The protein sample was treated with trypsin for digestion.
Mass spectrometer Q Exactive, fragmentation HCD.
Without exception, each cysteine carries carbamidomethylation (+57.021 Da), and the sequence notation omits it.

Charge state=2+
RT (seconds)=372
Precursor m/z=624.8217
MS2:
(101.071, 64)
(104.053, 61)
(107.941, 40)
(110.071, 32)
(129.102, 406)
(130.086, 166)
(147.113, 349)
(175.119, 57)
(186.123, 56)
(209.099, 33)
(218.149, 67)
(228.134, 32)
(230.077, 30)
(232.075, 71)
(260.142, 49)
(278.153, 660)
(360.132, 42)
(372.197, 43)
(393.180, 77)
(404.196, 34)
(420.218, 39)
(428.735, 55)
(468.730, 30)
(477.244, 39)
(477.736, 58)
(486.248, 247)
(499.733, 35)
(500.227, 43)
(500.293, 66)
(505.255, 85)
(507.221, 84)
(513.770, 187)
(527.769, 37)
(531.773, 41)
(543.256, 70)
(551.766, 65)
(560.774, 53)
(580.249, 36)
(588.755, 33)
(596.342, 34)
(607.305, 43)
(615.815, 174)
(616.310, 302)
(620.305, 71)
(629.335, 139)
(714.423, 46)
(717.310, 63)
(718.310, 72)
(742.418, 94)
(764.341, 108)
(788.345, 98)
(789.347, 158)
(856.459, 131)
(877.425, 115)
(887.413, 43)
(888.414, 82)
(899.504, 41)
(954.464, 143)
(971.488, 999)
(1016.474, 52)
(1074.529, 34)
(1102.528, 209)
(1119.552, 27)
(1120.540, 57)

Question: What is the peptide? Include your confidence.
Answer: RSQKEINDMK, 0.99

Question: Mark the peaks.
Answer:
mz,ion
101.071,imm. Q
104.053,imm. M
129.102,y1-H2O
130.086,y1-NH3
147.113,y1
228.134,internal IN
230.077,internal ND
260.142,y2-H2O
278.153,y2
372.197,b3
393.180,y3
420.218,b7-NH3 2+
428.735,b7 2+
477.244,b8-H2O 2+
477.736,b8-NH3 2+
486.248,b8 2+
500.293,b4
507.221,y4
543.256,b9-NH3 2+
551.766,b9 2+
615.815,prec-H2O 2+
616.310,prec-NH3 2+
620.305,y5
629.335,b5
714.423,a6
742.418,b6
856.459,b7
954.464,b8-NH3
971.488,b8
1074.529,y9-H2O
1102.528,b9